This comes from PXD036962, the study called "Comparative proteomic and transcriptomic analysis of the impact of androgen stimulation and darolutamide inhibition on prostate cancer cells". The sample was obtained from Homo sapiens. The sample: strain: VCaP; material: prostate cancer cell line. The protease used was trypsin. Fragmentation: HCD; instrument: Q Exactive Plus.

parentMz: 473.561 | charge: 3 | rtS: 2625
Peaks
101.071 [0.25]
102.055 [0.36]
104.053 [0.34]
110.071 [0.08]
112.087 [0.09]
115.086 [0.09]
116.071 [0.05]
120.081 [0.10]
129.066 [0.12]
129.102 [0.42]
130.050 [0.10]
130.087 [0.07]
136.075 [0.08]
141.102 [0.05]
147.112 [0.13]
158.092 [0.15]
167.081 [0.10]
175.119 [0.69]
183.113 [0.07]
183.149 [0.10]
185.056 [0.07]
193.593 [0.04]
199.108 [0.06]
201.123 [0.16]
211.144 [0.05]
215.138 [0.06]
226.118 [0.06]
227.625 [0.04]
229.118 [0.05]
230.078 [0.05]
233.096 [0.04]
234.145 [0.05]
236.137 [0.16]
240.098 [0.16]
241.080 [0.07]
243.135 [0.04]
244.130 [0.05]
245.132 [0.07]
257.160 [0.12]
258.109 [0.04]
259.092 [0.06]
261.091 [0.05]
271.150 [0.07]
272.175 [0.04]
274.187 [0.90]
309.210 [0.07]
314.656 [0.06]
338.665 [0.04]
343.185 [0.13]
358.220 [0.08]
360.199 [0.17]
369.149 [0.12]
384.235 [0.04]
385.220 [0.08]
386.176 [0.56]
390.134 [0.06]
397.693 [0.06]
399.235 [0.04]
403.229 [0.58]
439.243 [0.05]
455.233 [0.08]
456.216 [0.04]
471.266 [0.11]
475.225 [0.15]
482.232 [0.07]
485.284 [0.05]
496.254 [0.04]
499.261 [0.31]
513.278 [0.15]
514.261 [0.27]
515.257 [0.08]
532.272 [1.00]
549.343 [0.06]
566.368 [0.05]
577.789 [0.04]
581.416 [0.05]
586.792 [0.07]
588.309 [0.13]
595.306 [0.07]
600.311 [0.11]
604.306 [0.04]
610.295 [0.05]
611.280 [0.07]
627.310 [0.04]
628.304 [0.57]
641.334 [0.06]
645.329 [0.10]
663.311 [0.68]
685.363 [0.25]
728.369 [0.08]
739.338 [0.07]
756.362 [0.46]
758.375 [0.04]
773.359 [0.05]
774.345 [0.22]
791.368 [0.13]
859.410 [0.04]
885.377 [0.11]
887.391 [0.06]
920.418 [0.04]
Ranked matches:
1) DNRIEQMEEVR | 99%
Modifications: none
Elemental formula: C56H95N19O22S
Theoretical neutral mass: 1417.6620 Da
Bonds covered: 9 of 10
Protein's organism: Homo sapiens
Residues the ladder does not order: D1-N2
Fragment matches: 175.119 -> y1; 274.187 -> y2; 403.229 -> y3; 532.272 -> y4; 663.311 -> y5; 791.368 -> y6; 920.418 -> y7; 595.306 -> y9^2+; 230.078 -> b2; 386.176 -> b3; 193.593 -> b3^2+; 499.261 -> b4; 628.304 -> b5; 314.656 -> b5^2+; 756.362 -> b6; 158.092 -> y1-NH3; 257.160 -> y2-NH3; 385.220 -> y3-H2O; 514.261 -> y4-H2O; 773.359 -> y6-H2O; 774.345 -> y6-NH3; 586.792 -> y9-NH3^2+; 369.149 -> b3-NH3; 482.232 -> b4-NH3; 610.295 -> b5-H2O; 611.280 -> b5-NH3; 739.338 -> b6-NH3; 471.266 -> a4; 600.311 -> a5; 728.369 -> a6; 201.123 -> internal-EV-CO; 215.138 -> internal-IE-CO; 229.118 -> internal-EV; 233.096 -> internal-ME-CO; 240.098 -> internal-EQ-H2O; 241.080 -> internal-EE-H2O; 243.135 -> internal-IE; 258.109 -> internal-EQ; 259.092 -> internal-EE; 261.091 -> internal-ME; 271.150 -> internal-NR; 384.235 -> internal-NRI; 390.134 -> internal-MEE; 399.235 -> internal-RIE; 513.278 -> internal-NRIE; 101.071 -> immonium Q; 102.055 -> immonium E; 104.053 -> immonium M; 112.087 -> immonium R-NH3